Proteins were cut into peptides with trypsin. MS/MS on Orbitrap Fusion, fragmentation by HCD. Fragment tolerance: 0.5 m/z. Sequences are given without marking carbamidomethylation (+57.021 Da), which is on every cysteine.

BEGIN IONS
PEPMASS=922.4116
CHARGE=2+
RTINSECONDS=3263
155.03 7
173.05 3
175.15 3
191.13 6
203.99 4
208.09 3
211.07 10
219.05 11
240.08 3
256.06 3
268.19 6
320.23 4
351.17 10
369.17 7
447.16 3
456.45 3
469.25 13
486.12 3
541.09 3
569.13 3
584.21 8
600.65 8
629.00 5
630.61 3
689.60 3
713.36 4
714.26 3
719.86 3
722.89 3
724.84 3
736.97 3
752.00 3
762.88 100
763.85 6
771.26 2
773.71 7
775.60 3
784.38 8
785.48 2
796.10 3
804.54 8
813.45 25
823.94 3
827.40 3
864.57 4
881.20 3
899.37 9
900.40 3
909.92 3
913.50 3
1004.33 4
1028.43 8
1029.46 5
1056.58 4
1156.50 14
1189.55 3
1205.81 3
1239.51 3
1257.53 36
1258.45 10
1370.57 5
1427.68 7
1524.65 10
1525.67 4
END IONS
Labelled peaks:
175.15: y1
469.25: y3
584.21: y4
713.36: y5
784.38: y6
899.37: y7
1028.43: y8
1156.50: y9
1257.53: y10
1370.57: y11
1427.68: y12
1524.65: y13
762.88: y13++
813.45: y14++
219.05: b2
1239.51: y10-H2O
191.13: a2
913.50: precursor-H2O++
785.48: y6 isotope
900.40: y7 isotope
1029.46: y8 isotope
1258.45: y10 isotope
1525.67: y13 isotope
Ranking:
* FATPGITQEDAEDMYR: 99%
Formula: C79H118N20O29S | Intensity explained: 64% | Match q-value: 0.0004 | Residues whose order the peaks leave open: F1-A2, M14-Y15